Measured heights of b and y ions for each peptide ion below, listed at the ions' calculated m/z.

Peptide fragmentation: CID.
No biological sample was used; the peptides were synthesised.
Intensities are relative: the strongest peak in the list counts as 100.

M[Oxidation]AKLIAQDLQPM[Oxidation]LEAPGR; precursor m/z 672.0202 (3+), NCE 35
219.080 ... 1 <b2>;
232.140 ... 1 <y2>;
265.140 ... 1 <y5(2+)>;
287.175 ... 1 <b5(2+)>;
322.694 ... 1 <b6(2+)>;
329.193 ... 11 <y3>;
347.175 ... 1 <b3>;
386.723 ... 1 <b7(2+)>;
395.200 ... 1 <y7(2+)>;
400.230 ... 11 <y4>;
443.726 ... 100 <y8(2+)>;
444.236 ... 100 <b8(2+)>;
460.259 ... 1 <b4>;
500.778 ... 20 <b9(2+)>;
507.755 ... 9 <y9(2+)>;
529.273 ... 6 <y5>;
564.808 ... 32 <b10(2+)>;
573.343 ... 7 <b5>;
613.334 ... 2 <b11(2+)>;
621.811 ... 2 <y11(2+)>;
642.357 ... 6 <y6>;
644.380 ... 5 <b6>;
685.840 ... 1 <y12(2+)>;
686.852 ... 1 <b12(2+)>;
721.359 ... 3 <y13(2+)>;
743.394 ... 5 <b13(2+)>;
772.439 ... 5 <b7>;
777.901 ... 1 <y14(2+)>;
789.392 ... 2 <y7>;
807.915 ... 15 <b14(2+)>;
834.443 ... 3 <y15(2+)>;
843.434 ... 22 <b15(2+)>;
886.445 ... 67 <y8>;
887.466 ... 36 <b8>;
891.960 ... 1 <b16(2+)>;
898.490 ... 1 <y16(2+)>;
920.471 ... 1 <b17(2+)>;
934.009 ... 1 <y17(2+)>;
1000.550 ... 7 <b9>;
1014.504 ... 6 <y9>;
1127.588 ... 1 <y10>;
1128.608 ... 31 <b10>;
1225.661 ... 1 <b11>;
1242.615 ... 1 <y11>;
1485.780 ... 1 <b13>

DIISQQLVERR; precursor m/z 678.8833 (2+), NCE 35
229.118 ... 4 <b2>;
331.220 ... 13 <y2>;
336.711 ... 1 <y5(2+)>;
342.202 ... 2 <b3>;
429.234 ... 1 <b4>;
460.263 ... 1 <y3>;
464.770 ... 1 <y7(2+)>;
508.286 ... 4 <y8(2+)>;
557.293 ... 2 <b5>;
559.331 ... 1 <y4>;
564.828 ... 5 <y9(2+)>;
591.828 ... 1 <b10(2+)>;
621.370 ... 100 <y10(2+)>;
672.415 ... 1 <y5>;
685.352 ... 1 <b6>;
798.436 ... 3 <b7>;
800.474 ... 2 <y6>;
897.504 ... 2 <b8>;
928.532 ... 1 <y7>;
1015.564 ... 1 <y8>;
1026.547 ... 2 <b9>;
1128.648 ... 1 <y9>;
1182.648 ... 7 <b10>

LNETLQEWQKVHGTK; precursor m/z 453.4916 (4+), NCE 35
147.113 ... 1 <y1>;
148.085 ... 1 <y4(3+)>;
153.095 ... 1 <y3(2+)>;
181.108 ... 1 <y5(3+)>;
221.624 ... 1 <y4(2+)>;
228.134 ... 19 <b2>;
248.160 ... 1 <y2>;
266.492 ... 1 <y7(3+)>;
271.158 ... 1 <y5(2+)>;
305.182 ... 3 <y3>;
328.519 ... 6 <y8(3+)>;
335.206 ... 2 <y6(2+)>;
357.177 ... 6 <b3>;
371.533 ... 4 <y9(3+)>;
399.235 ... 5 <y7(2+)>;
414.219 ... 15 <y10(3+)>;
442.241 ... 14 <y4>;
458.225 ... 3 <b4>;
485.597 ... 43 <y12(3+)>;
492.275 ... 16 <y8(2+)>;
502.928 ... 2 <b12(3+)>;
528.611 ... 74 <y13(3+)>;
541.309 ... 3 <y5>;
555.618 ... 11 <b14(3+)>;
556.796 ... 53 <y9(2+)>;
566.625 ... 100 <y14(3+)>;
571.309 ... 6 <b5>;
620.825 ... 35 <y10(2+)>;
635.825 ... 1 <b10(2+)>;
669.404 ... 2 <y6>;
677.367 ... 15 <y11(2+)>;
685.359 ... 1 <b11(2+)>;
699.367 ... 1 <b6>;
727.891 ... 32 <y12(2+)>;
782.399 ... 1 <b13(2+)>;
797.463 ... 5 <y7>;
828.410 ... 1 <b7>;
983.542 ... 1 <y8>;
1014.489 ... 1 <b8>;
1112.585 ... 1 <y9>;
1142.548 ... 1 <b9>;
1270.643 ... 1 <b10>